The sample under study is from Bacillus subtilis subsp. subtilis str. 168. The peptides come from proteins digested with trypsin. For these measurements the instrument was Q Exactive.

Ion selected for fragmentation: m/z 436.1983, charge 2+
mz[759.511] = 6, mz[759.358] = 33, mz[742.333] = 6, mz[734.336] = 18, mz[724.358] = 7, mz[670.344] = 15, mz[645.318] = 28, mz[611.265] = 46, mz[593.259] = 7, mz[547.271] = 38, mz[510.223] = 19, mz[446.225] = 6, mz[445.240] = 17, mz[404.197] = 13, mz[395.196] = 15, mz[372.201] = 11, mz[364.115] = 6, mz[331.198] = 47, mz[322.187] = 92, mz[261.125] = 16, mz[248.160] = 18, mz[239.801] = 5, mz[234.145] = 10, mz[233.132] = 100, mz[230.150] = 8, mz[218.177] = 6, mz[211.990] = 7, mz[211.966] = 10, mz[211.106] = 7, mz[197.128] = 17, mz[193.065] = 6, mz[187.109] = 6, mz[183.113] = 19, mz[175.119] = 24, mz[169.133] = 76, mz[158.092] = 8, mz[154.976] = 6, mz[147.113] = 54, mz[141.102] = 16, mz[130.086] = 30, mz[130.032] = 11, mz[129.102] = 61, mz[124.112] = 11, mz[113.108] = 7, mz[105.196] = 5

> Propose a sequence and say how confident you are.
1. M[+15.9949]LTDM[+15.9949]TK | very strong

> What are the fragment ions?
m/z 129.10: y1-H2O
m/z 130.09: y1-NH3
m/z 147.11: y1
m/z 197.13: b2-CH4SO
m/z 230.15: y2-H2O
m/z 233.13: a2
m/z 248.16: y2
m/z 261.13: b2
m/z 331.20: y3-CH4SO
m/z 364.12: internal TDM[+15.9949]
m/z 395.20: y3
m/z 404.20: p-CH4SO++
m/z 446.23: y4-CH4SO
m/z 510.22: y4
m/z 547.27: y5-CH4SO
m/z 593.26: y5-H2O
m/z 611.27: y5
m/z 724.36: y6